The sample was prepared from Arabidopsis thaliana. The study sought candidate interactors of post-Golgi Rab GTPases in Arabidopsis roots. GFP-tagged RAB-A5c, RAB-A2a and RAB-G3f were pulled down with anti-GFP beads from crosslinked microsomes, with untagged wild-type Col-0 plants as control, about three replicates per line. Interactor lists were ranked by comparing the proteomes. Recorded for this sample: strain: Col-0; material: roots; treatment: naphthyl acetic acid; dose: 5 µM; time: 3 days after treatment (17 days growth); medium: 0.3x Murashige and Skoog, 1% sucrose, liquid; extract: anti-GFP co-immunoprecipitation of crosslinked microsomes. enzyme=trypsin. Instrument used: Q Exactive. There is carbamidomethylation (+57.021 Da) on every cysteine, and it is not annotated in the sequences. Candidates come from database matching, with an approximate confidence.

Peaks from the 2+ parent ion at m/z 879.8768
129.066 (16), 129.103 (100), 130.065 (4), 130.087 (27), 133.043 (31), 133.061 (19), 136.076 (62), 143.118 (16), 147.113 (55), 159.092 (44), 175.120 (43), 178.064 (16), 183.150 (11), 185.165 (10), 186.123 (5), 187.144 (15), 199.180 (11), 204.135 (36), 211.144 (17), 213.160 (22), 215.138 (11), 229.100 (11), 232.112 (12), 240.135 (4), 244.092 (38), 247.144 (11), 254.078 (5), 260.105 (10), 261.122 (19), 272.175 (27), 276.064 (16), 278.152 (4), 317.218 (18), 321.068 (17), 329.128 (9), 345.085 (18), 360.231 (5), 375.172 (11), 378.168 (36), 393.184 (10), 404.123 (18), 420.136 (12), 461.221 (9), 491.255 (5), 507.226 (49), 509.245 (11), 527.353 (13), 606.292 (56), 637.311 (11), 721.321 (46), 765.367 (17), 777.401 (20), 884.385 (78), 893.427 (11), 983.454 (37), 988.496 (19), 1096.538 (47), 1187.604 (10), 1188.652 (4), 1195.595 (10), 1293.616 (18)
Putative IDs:
  GADCCVLVYDVNS[Formyl]MK - 0.90
Formula: C72H115N19O26S3
Calculated monoisotopic mass: 1757.7423 Da
Mass error: -1.8 ppm
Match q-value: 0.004
Source protein: Ras-related protein RABG3f (RABG3F, Q9LS94)
Position in protein: 80-94
Precursor neutral mass: 1757.739 Da
Annotated peaks: 147.113 [y1]; 278.152 [y2]; 393.184 [y3]; 507.226 [y4]; 606.292 [y5]; 721.321 [y6]; 884.385 [y7]; 983.454 [y8]; 1096.538 [y9]; 1195.595 [y10]; 129.066 [b2]; 244.092 [b3]; 404.123 [b4]; 129.103 [y1-H2O]; 130.087 [y1-NH3]; 375.172 [y3-H2O]; 185.165 [int VL-CO]; 213.160 [int VL]; 232.112 [int CV-CO]; 260.105 [int CV]; 276.064 [int DC]; 321.068 [int CC]; 378.168 [int VYD]; 420.136 [int CCV]; 491.255 [int LVYD]; 133.043 [immonium C(cam)]; 136.076 [immonium Y]